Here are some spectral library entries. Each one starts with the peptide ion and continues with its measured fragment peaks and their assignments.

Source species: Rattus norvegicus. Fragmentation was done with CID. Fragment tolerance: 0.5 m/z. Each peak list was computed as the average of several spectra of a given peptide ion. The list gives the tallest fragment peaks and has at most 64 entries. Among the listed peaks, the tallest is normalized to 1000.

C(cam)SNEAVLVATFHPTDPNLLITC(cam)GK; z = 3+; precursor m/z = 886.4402
527.40(93), 644.20(104) [b6-NH3], 665.30(140) [b12 2+ or y12 2+], 692.50(144), 724.80(98), 733.20(96), 758.30(270), 775.60(89)
781.30(113), 791.70(96), 806.60(112), 807.20(115) [y14 2+], 813.00(118), 814.10(110), 826.40(104), 850.90(324)
851.80(251), 857.60(440) [y15 2+], 858.50(227), 860.80(236), 867.50(174), 868.60(189), 869.50(286), 870.60(122)
873.50(240) [b8], 874.20(106), 875.00(283), 875.60(136), 942.50(432) [y17 2+], 943.30(329), 944.30(177), 945.20(127)
973.70(102), 982.60(93), 983.40(292), 999.30(1000) [y18 2+], 1000.20(474), 1015.50(313) [y9], 1016.50(162) [y9 iso1], 1026.10(94)
1028.80(199), 1029.70(129), 1048.80(809) [y19 2+], 1049.70(281), 1050.30(156), 1064.30(94), 1075.60(105), 1081.00(100)
1084.30(714) [y20 2+], 1085.30(317), 1093.70(898), 1099.60(118), 1100.20(122), 1108.30(105), 1109.20(101), 1148.80(239) [y21 2+]
1149.70(207), 1151.60(94), 1160.10(202), 1161.10(92), 1205.90(476) [y22 2+], 1207.00(193), 1328.70(184) [y12], 1329.60(161)
Conf.: 0.99